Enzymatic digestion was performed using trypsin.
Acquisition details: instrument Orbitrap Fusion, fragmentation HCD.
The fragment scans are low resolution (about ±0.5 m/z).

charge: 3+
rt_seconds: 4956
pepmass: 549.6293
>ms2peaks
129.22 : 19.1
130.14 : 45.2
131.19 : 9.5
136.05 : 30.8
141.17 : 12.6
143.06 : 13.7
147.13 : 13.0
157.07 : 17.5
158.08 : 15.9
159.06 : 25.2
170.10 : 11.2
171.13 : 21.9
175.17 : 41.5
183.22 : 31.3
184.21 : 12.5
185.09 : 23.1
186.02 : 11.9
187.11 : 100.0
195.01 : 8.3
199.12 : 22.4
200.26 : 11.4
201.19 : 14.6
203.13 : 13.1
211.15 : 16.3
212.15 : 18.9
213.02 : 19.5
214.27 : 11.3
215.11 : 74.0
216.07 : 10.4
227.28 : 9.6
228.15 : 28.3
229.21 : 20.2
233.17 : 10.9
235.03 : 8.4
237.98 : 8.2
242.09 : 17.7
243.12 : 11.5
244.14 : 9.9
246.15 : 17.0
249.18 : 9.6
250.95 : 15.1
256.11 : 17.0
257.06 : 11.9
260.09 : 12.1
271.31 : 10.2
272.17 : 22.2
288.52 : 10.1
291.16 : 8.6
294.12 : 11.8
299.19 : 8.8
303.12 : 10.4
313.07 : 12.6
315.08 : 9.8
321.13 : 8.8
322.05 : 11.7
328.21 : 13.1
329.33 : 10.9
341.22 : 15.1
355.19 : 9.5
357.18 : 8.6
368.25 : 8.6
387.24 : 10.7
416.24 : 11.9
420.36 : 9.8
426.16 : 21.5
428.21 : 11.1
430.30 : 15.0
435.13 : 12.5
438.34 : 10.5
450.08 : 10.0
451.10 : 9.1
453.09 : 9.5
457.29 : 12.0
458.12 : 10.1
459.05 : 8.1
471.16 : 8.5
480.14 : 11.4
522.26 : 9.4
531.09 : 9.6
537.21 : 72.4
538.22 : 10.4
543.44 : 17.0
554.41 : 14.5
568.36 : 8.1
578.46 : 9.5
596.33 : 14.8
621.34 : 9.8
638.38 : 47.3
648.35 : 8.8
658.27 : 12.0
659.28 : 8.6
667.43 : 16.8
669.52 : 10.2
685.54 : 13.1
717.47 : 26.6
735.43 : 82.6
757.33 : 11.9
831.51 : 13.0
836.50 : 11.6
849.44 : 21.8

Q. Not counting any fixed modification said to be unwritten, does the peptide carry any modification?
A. None.

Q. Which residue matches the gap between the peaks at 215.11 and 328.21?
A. Here the gap is 113.10, a match for leucine or isoleucine (L/I) with its residue mass of 113.08.

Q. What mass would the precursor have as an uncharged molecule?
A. In daltons, 1645.866, from (m/z − 1.00728) × 3.

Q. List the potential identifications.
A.
1. TIIQSAAINPTGFSAR	almost certain

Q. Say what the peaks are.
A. 175.17 (y1) | 187.11 (a2) | 215.11 (b2) | 228.15 (y2-H2O) | 246.15 (y2) | 328.21 (b3) | 537.21 (y5) | 538.22 (y5 13C) | 596.33 (y12²⁺ or b6-H2O) | 621.34 (y6-NH3) | 638.38 (y6) | 667.43 (b7-H2O) | 735.43 (y7) | 849.44 (y8)